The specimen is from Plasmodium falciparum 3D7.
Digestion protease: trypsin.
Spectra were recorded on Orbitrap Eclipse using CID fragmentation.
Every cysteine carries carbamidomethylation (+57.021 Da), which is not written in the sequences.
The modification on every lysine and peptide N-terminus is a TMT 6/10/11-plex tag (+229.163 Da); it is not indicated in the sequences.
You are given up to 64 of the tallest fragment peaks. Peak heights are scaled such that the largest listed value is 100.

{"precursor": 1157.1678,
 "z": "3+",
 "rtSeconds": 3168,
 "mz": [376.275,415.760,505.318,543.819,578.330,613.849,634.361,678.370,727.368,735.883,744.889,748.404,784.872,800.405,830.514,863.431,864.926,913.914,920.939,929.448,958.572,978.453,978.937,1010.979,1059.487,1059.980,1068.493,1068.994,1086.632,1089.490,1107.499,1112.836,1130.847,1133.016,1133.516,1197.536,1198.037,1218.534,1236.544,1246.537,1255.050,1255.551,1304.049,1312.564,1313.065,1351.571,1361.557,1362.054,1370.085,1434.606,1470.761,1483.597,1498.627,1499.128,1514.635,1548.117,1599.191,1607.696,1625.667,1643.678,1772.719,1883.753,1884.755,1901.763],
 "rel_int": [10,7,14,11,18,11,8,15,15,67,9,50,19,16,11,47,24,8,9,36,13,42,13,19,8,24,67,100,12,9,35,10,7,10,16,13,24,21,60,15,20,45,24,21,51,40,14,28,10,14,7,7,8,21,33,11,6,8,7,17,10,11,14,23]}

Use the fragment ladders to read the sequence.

Precursor m/z = 1157.1678, charge = 3+, neutral mass = 3468.482 Da.

y series, read from the C-terminus, beginning at water plus a proton (19.018):
y1 376.275: +357.257 = K(+229.16)
y2 505.318: +129.043 = E
y3 634.361: +129.043 = E
y4 748.404: +114.043 = N
y5 863.431: +115.027 = D
y6 978.453: +115.022 = D
y7 1107.499: +129.046 = E
y8 1236.544: +129.045 = E
y9 1351.571: +115.027 = D
y10 1514.635: +163.064 = Y
y11 1643.678: +129.043 = E
y12 1772.719: +129.041 = E
y13 1901.763: +129.044 = E
Delta mass, final y ion to intact peptide (MH+): 1567.73 = an open gap

b series from the N-terminal end, starting value H+ (1.007):
b? 830.514: +829.507 = an open gap
b? 958.572: +128.058 = Q
b? 1086.632: +128.060 = Q

From b 1086.632, y 1901.763 and the neutral mass: 482.10 = an open gap

These steps get as far as [gap 829.507]QQ[gap 482.10]EEEYDEEDDNEEK, leaving the gaps open.

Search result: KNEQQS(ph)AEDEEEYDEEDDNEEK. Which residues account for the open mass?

(tmt)-K(tmt)NE accounts for the 829.507 gap (calc. 829.506).
S(ph)AED accounts for the 482.10 gap (calc. 482.105).
Total: 3468.482 Da calculated, 3468.482 Da from the precursor.

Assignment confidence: confident
Labelled peaks:
- y1, 376.275
- b3++, 415.760
- y2, 505.318
- b5++, 543.819
- b6-H3PO4++, 578.330
- b7-H3PO4++, 613.849
- y3, 634.361
- b8-H3PO4++, 678.370
- b9-H3PO4++, 735.883
- y4, 748.404
- b9++, 784.872
- b10-H3PO4++, 800.405
- b3, 830.514
- y5, 863.431
- b11-H3PO4++, 864.926
- b11++, 913.914
- b12-H3PO4++, 929.448
- b4, 958.572
- y6, 978.453
- b13-H3PO4++, 1010.979
- b14-H3PO4++, 1068.493
- b14-H3PO4++ 13C, 1068.994
- b5, 1086.632
- y7-H2O, 1089.490
- y7, 1107.499
- b15-H3PO4++, 1133.016
- b15-H3PO4++ 13C, 1133.516
- b16-H3PO4++, 1197.536
- b16-H3PO4++ 13C, 1198.037
- y8-H2O, 1218.534
- y8, 1236.544
- b17-H3PO4++, 1255.050
- b17-H3PO4++ 13C, 1255.551
- b17++, 1304.049
- b18-H3PO4++, 1312.564
- b18-H3PO4++ 13C, 1313.065
- y9, 1351.571
- b18++, 1361.557
- b18++ 13C, 1362.054
- b9-H3PO4, 1470.761
- b21-H3PO4++, 1498.627
- b21-H3PO4++ 13C, 1499.128
- y10, 1514.635
- y11-H2O, 1625.667
- y11, 1643.678
- y12, 1772.719
- y13-H2O, 1883.753
- y13-H2O 13C, 1884.755
- y13, 1901.763